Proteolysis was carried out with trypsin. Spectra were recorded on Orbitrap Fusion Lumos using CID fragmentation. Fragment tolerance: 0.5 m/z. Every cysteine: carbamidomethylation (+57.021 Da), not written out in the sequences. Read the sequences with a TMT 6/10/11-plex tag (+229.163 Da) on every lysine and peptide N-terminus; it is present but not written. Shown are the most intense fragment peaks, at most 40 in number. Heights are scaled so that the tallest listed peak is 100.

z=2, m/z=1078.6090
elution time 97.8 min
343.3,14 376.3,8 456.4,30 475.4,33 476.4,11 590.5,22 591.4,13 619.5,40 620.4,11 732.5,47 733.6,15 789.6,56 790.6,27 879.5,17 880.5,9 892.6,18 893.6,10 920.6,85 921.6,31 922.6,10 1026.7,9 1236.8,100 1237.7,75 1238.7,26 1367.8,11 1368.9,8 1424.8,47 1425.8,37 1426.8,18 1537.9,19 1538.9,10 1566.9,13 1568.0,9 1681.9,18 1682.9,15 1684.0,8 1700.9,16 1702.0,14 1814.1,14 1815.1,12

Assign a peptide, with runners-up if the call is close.
1) IIYLGMPLFSSDDVK, probability 0.99

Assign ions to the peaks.
b1 (343.3), y1 (376.3), b2 (456.4), y2 (475.4), y2 M+1 (476.4), y3 (590.5), b3 (619.5), b3 M+1 (620.4), b4 (732.5), b4 M+1 (733.6), b5 (789.6), b5 M+1 (790.6), y6 (879.5), y6 M+1 (880.5), a6 (892.6), b6 (920.6), b6 M+1 (921.6), y7 (1026.7), y9 (1236.8), y9 M+1 (1237.7), y10 (1367.8), y10 M+1 (1368.9), y11 (1424.8), y11 M+1 (1425.8), y12 (1537.9), y12 M+1 (1538.9), b12 (1566.9), b12 M+1 (1568.0), b13 (1681.9), y13 (1700.9), y13 M+1 (1702.0), y14 (1814.1), y14 M+1 (1815.1)

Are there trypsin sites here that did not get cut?
Missed sites: 0.

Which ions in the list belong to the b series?
b1, b2, b3, b4, b5, b6, b12 and b13.

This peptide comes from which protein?
Putative ATP-dependent Clp protease proteolytic subunit-like (clpR, Q9L4P4), residues 34 to 48.